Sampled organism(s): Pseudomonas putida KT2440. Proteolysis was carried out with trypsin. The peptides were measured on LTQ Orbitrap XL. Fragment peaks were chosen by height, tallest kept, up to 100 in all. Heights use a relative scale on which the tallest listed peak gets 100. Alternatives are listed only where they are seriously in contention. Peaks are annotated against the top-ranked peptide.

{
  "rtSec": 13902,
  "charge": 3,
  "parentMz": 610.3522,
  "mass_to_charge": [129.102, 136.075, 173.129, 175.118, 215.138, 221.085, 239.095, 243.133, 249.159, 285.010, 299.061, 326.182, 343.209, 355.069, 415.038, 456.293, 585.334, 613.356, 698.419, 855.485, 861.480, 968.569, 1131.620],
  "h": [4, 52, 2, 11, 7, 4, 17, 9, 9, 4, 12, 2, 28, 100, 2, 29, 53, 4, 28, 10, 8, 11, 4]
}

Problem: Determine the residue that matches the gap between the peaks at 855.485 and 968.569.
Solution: The match is leucine or isoleucine (L/I): gap 113.084, residue mass 113.084.

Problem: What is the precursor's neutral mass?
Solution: 1828.035 Da, obtained as 3 × (m/z − 1.00728).

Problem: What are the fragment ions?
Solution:
175.118 → y1
343.209 → y3
456.293 → y4
585.334 → y5
698.419 → y6
861.480 → y7
243.133 → b2
613.356 → b5
855.485 → b7
968.569 → b8
1131.620 → b9
326.182 → y3-NH3
215.138 → a2
136.075 → imm Y

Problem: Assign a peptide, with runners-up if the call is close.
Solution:
1) ELLKEIELYIELPAR | very strong, 99%

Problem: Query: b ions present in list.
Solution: b2, b5, b7, b8 and b9.

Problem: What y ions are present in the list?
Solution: y1, y3, y4, y5, y6 and y7.